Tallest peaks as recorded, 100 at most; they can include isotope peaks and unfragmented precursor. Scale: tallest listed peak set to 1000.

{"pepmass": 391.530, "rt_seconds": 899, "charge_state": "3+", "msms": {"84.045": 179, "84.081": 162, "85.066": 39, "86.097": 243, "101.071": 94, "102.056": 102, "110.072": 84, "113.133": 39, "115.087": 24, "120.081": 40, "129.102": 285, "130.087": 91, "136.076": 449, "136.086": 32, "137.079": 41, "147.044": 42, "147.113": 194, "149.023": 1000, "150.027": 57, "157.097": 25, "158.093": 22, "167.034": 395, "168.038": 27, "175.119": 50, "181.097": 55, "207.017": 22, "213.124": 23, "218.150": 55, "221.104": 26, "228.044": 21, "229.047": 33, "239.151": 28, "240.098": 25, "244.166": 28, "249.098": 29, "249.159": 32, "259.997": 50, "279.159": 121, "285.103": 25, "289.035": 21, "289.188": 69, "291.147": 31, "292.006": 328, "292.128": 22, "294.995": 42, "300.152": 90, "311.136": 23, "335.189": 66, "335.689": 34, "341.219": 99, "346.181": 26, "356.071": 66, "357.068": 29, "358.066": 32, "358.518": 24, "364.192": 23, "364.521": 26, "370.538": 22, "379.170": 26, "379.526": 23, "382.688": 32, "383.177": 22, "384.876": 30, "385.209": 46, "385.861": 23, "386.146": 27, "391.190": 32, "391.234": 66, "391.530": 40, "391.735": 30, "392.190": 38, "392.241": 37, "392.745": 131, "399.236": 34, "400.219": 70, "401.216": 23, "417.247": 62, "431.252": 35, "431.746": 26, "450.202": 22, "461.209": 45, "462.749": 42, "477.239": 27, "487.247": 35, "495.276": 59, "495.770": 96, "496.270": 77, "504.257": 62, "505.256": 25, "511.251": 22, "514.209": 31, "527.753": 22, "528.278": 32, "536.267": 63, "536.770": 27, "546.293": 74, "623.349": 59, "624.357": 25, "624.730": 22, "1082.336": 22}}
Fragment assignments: y1 147.113, y2 218.150, y3 289.188, y4 417.247, y5 546.293, y8++ 462.749, y9++ 536.267, b3 386.146, b4 514.209, y1-H2O 129.102, y1-NH3 130.087, y4-H2O 399.236, y4-NH3 400.219, y5-H2O 528.278, y9-NH3++ 527.753, b4-NH3++ 249.098, prec+++ 391.530, Imm-E-H2O 84.045, Imm-K-NH3 84.081, Imm-L/I 86.097, Imm-Q 101.071, Imm-E 102.056, Imm-H 110.072, y9++ isotope 536.770
First choice: TM[Oxidation]HQLEQAAK
Assignment confidence: very high
Mods: oxidation on M2
Chemical formula: C48H81N15O17S
Monoisotopic mass: 1171.5656 Da
Explained intensity: 30%
Cleavages seen: 9 of 9
Taxon: Pristionchus pacificus
Measured neutral mass: 1171.568 Da

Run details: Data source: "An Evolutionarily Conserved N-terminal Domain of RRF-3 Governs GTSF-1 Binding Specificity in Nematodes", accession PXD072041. Organisms in this study: Caenorhabditis briggsae and Pristionchus pacificus. Gravid adult lysate immunoprecipitation; short SDS-PAGE run, in-gel trypsin digestion, StageTip desalting; nano-LC C18 94 min gradient on Q Exactive Plus, top 10 data-dependent acquisition, label-free quantification with MaxQuant. Sample conditions: material: whole animals (gravid adults); genotype: wild type; treatment: IgG control (rabbit IgG); time: adult; extract: immunoprecipitation. The enzyme used for digestion was trypsin. Mass spectrometer Q Exactive Plus, fragmentation HCD.